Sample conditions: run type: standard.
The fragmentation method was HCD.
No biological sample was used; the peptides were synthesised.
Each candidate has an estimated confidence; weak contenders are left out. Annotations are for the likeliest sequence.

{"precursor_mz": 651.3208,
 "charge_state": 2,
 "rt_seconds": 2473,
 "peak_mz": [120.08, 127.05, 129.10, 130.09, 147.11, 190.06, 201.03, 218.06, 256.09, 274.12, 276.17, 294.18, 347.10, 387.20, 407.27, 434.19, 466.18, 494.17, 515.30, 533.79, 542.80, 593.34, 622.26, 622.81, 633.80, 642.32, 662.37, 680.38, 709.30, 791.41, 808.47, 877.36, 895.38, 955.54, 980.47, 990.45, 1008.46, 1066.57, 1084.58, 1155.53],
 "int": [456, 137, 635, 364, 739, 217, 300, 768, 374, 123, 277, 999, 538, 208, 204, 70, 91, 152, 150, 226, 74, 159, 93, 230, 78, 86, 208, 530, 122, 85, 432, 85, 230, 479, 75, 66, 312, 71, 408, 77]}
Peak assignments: 147.11 is y1 +K, 294.18 is y2 +F, 407.27 is y3 +L, 593.34 is y4 +W, 680.38 is y5 +S, 808.47 is y6 +K, 955.54 is y7 +F, 1084.58 is y8 +E, 542.80 is y8 2+, 622.81 is y9 2+ +C(+57.02), 218.06 is b2 +GC(+57.02), 347.10 is b3 +E, 494.17 is b4 +F, 622.26 is b5 +K, 709.30 is b6 +S, 895.38 is b7 +W, 1008.46 is b8 +L, 1155.53 is b9 +F, 129.10 is y1-H2O, 130.09 is y1-NH3, 276.17 is y2-H2O, 662.37 is y5-H2O, 1066.57 is y8-H2O, 533.79 is y8-H2O 2+, 877.36 is b7-H2O, 990.45 is b8-H2O, 190.06 is a2, 466.18 is a4, 980.47 is a8, 642.32 is p-H2O 2+, 274.12 is int(SW), 387.20 is int(SWL), 515.30 is int(KSWL), 120.08 is immonium F
Proposed peptide: GC(+57.02)EFKSWLFK
Estimated confidence: 0.99
Modified residues: carbamidomethylation on C2
Chemical formula: C62H88N14O15S
Share of listed intensity explained: 90%